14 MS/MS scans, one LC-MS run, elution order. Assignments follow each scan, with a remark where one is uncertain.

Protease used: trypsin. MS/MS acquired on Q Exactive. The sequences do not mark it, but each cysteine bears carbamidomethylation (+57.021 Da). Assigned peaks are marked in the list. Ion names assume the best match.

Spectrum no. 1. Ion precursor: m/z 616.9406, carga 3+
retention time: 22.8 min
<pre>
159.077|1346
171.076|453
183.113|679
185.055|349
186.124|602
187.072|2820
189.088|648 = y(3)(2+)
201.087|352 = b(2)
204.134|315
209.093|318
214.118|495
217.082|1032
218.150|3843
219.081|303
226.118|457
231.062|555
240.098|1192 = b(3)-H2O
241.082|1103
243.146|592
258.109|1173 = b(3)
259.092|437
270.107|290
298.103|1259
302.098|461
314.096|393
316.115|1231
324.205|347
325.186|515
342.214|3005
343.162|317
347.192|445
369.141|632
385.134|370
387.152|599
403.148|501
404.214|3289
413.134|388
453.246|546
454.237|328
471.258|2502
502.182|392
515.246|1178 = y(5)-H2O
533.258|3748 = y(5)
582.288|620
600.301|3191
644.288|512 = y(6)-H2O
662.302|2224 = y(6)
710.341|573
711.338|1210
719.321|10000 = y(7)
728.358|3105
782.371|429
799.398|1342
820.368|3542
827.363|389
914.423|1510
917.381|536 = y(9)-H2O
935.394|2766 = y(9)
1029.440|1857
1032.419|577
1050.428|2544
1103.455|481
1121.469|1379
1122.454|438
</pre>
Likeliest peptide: EAGDDQAARSEGEGVDSR
Certainty: fair, 70%

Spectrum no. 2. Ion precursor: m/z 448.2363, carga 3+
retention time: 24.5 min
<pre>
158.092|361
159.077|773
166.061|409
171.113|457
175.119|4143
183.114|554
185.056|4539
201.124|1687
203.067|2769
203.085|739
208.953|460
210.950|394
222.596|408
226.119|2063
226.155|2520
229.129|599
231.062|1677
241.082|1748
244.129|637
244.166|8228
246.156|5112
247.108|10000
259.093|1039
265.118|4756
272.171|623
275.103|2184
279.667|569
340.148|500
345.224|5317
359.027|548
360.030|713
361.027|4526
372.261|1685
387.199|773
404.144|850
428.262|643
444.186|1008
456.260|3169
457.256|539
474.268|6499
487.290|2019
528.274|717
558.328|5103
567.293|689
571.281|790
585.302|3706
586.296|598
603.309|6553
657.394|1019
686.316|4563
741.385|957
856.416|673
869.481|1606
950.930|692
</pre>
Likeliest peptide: no reliable match

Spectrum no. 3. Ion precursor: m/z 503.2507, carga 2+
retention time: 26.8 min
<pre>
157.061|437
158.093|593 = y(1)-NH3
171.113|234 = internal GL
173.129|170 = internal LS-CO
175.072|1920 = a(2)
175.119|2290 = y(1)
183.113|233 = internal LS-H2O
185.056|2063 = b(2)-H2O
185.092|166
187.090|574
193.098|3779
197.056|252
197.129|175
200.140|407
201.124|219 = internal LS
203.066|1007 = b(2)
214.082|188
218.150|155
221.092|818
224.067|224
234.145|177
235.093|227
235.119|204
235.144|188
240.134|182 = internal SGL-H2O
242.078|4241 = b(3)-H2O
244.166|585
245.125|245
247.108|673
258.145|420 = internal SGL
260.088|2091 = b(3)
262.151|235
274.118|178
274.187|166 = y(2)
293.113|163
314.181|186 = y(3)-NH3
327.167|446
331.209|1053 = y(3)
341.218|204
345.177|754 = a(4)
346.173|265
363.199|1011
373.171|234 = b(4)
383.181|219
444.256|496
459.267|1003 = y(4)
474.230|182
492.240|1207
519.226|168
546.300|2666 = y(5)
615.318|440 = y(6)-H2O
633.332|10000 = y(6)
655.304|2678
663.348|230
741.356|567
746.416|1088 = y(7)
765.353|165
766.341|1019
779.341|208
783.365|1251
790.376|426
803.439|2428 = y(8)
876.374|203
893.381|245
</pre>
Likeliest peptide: DSGLSSQGVR
Certainty: firm, 99%
Molecular formula: C39H68N14O17
Calculated mass: 1004.4887 Da

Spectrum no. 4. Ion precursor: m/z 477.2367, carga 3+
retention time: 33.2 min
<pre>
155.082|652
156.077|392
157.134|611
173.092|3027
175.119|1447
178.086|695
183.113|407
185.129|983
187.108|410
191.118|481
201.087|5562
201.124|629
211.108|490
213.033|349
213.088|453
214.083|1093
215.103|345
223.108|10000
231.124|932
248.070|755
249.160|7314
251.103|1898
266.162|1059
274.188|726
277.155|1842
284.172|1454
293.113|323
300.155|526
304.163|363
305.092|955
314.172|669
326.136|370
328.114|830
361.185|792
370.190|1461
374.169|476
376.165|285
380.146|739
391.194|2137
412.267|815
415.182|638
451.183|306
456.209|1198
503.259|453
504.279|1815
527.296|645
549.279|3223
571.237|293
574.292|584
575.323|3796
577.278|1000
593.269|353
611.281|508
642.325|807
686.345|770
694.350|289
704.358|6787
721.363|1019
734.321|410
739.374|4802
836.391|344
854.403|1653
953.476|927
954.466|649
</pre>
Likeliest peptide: unidentified

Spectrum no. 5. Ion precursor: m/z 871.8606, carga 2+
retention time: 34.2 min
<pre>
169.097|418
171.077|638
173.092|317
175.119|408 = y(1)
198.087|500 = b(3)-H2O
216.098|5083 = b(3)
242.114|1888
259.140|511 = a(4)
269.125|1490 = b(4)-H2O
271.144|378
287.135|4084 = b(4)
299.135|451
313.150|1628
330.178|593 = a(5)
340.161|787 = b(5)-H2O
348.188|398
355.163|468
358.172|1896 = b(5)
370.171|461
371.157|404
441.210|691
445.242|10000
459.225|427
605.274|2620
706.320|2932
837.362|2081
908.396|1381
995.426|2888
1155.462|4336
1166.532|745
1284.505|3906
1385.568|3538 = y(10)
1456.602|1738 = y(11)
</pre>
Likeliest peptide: GSAAADMRCM[Oxidation]APM[Oxidation]WR
Certainty: speculative, 35%
Lower-ranked matches: GSAAADM[Oxidation]RCM[Oxidation]APMWR [speculative, 15%]; GSAAADM[Oxidation]RCMAPM[Oxidation]WR [speculative, 15%]
Positional isomers that this scan does not fully resolve.

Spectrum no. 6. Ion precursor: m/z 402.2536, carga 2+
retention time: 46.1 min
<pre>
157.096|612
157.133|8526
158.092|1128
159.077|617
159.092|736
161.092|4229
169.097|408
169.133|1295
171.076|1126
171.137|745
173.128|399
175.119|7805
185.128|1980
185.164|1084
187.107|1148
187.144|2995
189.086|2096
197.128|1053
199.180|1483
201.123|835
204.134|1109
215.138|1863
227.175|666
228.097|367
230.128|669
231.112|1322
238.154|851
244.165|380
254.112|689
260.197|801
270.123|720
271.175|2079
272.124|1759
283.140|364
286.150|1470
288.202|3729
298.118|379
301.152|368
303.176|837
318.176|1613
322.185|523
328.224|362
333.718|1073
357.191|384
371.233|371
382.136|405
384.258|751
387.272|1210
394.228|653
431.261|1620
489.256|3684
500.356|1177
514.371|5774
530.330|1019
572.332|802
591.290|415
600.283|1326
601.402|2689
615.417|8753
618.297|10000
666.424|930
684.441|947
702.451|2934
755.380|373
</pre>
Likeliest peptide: none found

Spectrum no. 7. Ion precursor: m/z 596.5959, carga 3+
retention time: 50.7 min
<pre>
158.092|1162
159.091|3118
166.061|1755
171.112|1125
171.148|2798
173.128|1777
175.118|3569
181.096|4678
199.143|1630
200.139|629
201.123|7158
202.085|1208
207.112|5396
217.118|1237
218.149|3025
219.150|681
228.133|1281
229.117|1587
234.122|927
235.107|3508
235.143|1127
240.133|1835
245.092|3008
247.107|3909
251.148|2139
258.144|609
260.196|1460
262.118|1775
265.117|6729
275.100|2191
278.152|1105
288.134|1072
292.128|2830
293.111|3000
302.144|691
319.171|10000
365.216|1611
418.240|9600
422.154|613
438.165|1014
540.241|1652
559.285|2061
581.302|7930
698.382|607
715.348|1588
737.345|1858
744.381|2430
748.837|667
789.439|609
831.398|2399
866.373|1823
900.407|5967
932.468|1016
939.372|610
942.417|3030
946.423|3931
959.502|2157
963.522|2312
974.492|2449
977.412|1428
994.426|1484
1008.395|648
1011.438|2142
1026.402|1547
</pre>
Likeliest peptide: no peptide assigned

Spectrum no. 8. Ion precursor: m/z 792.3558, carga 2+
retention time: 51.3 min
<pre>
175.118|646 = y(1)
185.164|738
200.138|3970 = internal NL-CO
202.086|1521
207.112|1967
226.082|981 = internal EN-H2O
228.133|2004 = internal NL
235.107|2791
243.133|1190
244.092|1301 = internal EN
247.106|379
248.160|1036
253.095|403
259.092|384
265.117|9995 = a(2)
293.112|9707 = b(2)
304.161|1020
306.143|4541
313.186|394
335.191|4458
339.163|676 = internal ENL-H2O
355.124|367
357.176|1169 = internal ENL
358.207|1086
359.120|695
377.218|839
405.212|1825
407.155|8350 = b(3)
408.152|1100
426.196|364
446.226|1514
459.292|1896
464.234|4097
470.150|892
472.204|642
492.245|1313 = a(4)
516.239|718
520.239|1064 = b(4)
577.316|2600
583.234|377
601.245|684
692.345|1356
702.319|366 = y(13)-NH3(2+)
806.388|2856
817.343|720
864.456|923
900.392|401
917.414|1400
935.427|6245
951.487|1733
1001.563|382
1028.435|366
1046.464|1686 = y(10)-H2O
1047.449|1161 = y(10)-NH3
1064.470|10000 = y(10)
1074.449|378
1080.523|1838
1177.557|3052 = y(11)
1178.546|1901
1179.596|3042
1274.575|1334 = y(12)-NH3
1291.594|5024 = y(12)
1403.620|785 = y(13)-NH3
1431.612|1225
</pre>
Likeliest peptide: YENLLGNSSDCVGR
Certainty: tentative, 40%

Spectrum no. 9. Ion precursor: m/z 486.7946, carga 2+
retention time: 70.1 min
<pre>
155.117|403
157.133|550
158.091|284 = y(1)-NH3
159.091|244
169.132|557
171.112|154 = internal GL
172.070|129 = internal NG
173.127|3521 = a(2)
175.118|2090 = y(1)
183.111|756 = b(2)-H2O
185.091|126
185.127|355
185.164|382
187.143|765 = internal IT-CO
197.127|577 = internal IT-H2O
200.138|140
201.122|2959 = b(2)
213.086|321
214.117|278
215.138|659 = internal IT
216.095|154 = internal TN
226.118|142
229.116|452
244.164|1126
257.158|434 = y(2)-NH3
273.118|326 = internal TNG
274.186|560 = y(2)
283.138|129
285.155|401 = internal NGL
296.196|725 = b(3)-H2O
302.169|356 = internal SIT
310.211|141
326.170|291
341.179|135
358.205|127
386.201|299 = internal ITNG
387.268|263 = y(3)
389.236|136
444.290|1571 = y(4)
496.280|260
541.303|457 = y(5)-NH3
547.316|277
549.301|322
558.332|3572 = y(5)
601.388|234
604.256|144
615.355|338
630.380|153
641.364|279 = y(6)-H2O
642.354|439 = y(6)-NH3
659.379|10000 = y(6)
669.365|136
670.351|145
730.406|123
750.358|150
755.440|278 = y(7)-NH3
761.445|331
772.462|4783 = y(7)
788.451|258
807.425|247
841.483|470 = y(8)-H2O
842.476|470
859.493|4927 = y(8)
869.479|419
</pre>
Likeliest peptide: LSITNGLVR
Certainty: firm, 99%
Molecular formula: C42H77N13O13
Calculated mass: 971.5764 Da

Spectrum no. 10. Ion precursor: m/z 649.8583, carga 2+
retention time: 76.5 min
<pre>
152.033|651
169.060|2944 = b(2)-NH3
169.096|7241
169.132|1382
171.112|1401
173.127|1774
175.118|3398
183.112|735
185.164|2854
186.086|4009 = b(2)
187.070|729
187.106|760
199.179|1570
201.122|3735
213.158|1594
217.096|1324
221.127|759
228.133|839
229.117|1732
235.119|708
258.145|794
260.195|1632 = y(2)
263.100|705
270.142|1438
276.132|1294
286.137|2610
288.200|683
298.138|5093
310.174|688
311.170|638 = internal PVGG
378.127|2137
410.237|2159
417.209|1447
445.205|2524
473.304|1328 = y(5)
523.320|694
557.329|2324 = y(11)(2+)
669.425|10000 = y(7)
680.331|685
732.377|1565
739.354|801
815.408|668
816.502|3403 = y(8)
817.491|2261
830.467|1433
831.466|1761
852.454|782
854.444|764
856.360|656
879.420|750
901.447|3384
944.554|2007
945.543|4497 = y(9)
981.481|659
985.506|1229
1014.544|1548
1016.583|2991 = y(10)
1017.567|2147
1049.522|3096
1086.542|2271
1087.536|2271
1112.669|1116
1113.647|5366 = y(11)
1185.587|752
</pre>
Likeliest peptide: GQPAEFPVGGVIK
Certainty: good, 95%
Molecular formula: C60H95N15O17
Calculated mass: 1297.7030 Da

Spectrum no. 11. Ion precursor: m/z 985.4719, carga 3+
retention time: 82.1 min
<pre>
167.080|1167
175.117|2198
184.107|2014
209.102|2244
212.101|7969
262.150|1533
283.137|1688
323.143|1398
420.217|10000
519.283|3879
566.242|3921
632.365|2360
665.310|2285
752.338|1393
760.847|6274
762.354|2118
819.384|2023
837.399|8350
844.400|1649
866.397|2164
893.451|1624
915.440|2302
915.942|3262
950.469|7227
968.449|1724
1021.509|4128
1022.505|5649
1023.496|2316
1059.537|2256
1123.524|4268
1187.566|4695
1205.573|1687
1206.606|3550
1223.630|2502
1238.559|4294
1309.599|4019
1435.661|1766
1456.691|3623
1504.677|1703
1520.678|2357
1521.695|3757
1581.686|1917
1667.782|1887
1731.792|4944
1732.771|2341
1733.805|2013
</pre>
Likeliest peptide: no reliable match

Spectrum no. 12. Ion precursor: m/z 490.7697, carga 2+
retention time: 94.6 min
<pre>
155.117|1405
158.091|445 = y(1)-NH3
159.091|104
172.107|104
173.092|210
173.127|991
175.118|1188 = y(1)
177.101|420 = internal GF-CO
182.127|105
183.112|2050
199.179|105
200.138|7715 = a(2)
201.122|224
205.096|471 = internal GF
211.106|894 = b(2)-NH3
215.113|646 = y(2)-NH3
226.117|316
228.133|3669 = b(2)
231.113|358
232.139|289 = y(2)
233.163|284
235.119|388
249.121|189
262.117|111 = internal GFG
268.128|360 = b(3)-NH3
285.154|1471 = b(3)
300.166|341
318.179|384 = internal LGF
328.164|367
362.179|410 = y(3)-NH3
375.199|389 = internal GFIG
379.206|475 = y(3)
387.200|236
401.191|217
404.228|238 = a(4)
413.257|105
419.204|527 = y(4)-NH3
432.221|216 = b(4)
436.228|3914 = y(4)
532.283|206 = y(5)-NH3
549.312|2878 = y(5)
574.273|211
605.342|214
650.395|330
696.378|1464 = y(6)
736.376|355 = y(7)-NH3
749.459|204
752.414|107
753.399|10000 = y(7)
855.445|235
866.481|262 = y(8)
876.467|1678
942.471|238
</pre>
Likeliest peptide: NLGFIGFGR
Certainty: firm, 99%
Molecular formula: C46H69N13O11
Calculated mass: 979.5240 Da

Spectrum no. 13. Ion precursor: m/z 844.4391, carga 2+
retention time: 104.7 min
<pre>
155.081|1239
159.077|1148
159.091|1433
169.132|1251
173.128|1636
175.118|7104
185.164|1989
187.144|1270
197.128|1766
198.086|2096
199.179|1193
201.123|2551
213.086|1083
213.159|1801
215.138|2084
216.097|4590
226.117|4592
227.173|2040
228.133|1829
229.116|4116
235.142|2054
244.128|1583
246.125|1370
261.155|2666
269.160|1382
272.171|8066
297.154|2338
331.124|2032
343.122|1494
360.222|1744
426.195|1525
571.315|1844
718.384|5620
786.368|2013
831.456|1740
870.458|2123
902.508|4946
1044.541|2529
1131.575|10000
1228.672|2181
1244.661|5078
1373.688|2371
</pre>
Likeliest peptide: none found

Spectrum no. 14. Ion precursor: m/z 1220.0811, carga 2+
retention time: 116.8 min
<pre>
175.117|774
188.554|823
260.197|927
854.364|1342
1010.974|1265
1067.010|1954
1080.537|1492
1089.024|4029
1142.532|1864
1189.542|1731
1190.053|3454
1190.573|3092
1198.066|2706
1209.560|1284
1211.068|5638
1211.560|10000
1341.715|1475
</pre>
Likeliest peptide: no confident match